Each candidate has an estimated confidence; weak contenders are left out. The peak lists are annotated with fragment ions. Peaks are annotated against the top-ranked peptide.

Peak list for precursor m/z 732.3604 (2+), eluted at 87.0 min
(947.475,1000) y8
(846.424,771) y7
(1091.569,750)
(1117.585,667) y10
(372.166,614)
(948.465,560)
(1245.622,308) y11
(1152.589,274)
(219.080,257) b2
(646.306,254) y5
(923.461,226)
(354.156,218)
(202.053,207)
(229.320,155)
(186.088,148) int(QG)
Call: AM(+15.99)QGITSLEEVNR 90%
Elemental formula: C59H102N18O23S; Cleavages seen: 5 of 12; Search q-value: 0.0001; Protein match: Type IV pilus assembly ATPase PilB (pilB, P22608); Location: 550-562; Organism: Pseudomonas aeruginosa

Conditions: The sample originates from Pseudomonas aeruginosa PAO1. Protein cleavage by trypsin. Spectra from Q Exactive.